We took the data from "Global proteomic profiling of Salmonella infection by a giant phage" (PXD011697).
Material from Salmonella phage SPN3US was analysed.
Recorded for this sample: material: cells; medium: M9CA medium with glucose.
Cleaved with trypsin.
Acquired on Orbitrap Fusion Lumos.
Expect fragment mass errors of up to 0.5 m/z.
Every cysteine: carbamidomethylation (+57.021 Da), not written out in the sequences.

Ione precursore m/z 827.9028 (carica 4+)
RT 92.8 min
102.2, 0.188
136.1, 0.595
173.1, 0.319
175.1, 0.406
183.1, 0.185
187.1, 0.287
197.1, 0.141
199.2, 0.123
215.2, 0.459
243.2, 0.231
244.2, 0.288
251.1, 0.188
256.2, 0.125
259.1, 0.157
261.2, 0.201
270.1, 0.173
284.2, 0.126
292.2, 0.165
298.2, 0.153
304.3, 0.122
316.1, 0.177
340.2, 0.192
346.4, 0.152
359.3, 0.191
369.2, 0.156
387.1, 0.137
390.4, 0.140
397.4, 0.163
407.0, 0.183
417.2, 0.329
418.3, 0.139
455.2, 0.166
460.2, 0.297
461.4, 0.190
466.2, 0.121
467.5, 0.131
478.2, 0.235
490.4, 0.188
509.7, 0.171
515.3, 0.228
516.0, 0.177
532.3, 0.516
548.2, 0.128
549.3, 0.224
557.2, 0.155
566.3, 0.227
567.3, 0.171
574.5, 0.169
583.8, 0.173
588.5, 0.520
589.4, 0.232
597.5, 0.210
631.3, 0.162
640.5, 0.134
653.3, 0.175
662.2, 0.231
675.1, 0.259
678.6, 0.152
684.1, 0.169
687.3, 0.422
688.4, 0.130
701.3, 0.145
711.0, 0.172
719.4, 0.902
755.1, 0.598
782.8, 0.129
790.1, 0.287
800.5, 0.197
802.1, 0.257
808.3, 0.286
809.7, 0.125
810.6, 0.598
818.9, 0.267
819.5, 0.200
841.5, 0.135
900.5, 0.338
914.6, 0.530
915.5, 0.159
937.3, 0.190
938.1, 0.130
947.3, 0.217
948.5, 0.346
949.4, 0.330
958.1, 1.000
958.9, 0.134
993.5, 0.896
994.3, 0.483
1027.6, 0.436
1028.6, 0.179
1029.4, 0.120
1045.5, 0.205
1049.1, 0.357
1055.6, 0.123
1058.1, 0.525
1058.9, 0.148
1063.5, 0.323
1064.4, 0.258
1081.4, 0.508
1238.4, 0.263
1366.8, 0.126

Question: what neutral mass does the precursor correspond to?
3307.582 Da, i.e. (m/z − 1.00728) × 4.

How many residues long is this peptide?
Its length is 31 residues.

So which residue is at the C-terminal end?
Arginine (R)

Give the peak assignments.
y1 (175.1) | y3 (359.3) | y4 (460.2) | y5 (588.5) | y6 (687.3) | y7 (800.5) | y8 (914.6) | y9 (1027.6) | y11^2 (640.5) | y12 (1366.8) | y15^2 (818.9) | y16^2 (900.5) | y17^2 (958.1) | y18^2 (993.5) | y19^2 (1058.1) | b2 (243.2) | b5 (566.3) | b7^2 (369.2) | b8 (808.3) | b9 (937.3) | b11 (1081.4) | y2-H2O (270.1) | b5-H2O (548.2) | b11-H2O (1063.5) | a2 (215.2) | b6-H2O or b13^2 (662.2) | y13^2 or b7-H2O (719.4) | b15^2 or y14^2 (755.1) | Imm-Y (136.1) | y5+i (589.4) | y6+i (688.4) | y8+i (915.5) | b9+i (938.1) | y9+i (1028.6) | b11-H2O+i (1064.4)

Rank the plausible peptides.
ELGEHNGAEGSLEADYQAASDHLNLVQTALR
Probability: 99%

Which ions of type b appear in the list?
b2, b5, b7, b8, b9 and b11.

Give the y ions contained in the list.
y1, y3, y4, y5, y6, y7, y8, y9, y11, y12, y15, y16, y17, y18 and y19.

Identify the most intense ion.
The peak at m/z 958.1 belongs to y17^2, i.e. the last 17 residues (DYQAASDHLNLVQTALR), charge 2+.